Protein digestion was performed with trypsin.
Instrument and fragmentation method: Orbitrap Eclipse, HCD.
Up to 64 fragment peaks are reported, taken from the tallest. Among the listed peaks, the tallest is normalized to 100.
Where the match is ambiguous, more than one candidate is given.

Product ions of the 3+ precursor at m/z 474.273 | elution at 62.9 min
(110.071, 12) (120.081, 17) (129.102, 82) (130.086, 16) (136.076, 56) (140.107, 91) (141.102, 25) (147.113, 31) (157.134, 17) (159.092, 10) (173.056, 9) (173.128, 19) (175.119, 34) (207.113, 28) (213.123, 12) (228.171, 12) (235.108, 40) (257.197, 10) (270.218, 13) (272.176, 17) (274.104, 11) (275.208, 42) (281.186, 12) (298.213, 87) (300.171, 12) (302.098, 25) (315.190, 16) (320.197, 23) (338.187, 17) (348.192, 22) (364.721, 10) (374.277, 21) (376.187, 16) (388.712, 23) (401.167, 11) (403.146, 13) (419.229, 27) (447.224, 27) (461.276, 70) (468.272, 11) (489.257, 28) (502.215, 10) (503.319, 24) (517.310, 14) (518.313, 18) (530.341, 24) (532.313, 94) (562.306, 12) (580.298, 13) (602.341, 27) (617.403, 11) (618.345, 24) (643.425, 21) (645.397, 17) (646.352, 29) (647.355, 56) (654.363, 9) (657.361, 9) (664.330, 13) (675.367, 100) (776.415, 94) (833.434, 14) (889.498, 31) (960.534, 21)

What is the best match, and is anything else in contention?
LK(prop)YALTGDEVKK [0.90]

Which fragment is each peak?
- y1-H2O, 129.102
- y1-NH3, 130.086
- imm(Y), 136.076
- y1, 147.113
- int. GD, 173.056
- int. YA-CO, 207.113
- int. VK, 228.171
- int. YA, 235.108
- y2-H2O, 257.197
- a2, 270.218
- int. TGD, 274.104
- y2, 275.208
- b2-NH3, 281.186
- b2, 298.213
- int. GDE, 302.098
- int. K(prop)Y-CO, 320.197
- y6++, 338.187
- int. K(prop)Y, 348.192
- b6-H2O++, 364.721
- y3, 374.277
- y7++, 388.712
- int. GDEV, 401.167
- int. TGDE, 403.146
- int. K(prop)YA, 419.229
- b3, 461.276
- p-H2O+++, 468.272
- y4, 503.319
- b4, 532.313
- y10++, 562.306
- a5, 617.403
- y5, 618.345
- b5, 645.397
- y11++, 654.363
- y6-H2O, 657.361
- y6, 675.367
- y7, 776.415
- y8, 889.498
- y9, 960.534

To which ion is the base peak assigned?
m/z 675.367 corresponds to y6, i.e. the last 6 residues (GDEVKK), charge 1+.